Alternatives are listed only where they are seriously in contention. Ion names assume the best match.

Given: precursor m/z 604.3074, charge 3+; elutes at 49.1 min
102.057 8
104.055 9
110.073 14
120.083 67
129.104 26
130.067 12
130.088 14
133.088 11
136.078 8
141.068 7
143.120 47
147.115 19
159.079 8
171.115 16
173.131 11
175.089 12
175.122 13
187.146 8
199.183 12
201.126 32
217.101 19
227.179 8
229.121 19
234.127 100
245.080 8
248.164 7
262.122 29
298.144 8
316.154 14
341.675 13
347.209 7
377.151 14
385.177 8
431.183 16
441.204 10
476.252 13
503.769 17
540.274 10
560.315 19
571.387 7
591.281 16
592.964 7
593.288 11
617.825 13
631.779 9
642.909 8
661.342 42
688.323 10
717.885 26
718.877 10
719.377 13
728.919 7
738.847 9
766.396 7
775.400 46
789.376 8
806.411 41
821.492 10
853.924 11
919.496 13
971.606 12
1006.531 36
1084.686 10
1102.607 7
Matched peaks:
mz,ion
102.057,immonium E
120.083,immonium F
173.131,internal-LS-CO
175.122,y1
201.126,internal-LS
229.121,internal-DL
234.127,a2
245.080,internal-DE
262.122,b2
298.144,internal-DLS-H2O
316.154,internal-DLS
347.209,y3
377.151,b3
431.183,internal-DLSD
476.252,y4
503.769,y9(2+)
560.315,y10(2+)
591.281,y5
617.825,y11(2+)
661.342,y12(2+)
717.885,y13(2+)
719.377,y6
766.396,y14-H2O(2+)
775.400,y14(2+)
806.411,y7
919.496,y8
1006.531,y9
Best hit: NFDLSDISISKDEATR (0.99)
PTMs: none
Monoisotopic mass: 1809.8745 Da
Bonds covered: 13 of 15
Source protein: AIPR family protein (MX635_10180, A0AAW8RAR8)
Location: 590-605
Protein's organism: Carnobacterium divergens

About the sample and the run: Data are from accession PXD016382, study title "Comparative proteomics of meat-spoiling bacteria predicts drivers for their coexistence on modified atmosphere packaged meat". Conditions of this sample: material: bacterial cells; medium: meat simulation medium; time: exponential growth phase. The digestion used trypsin. MS2 spectra: HCD, acquired on Q Exactive HF-X.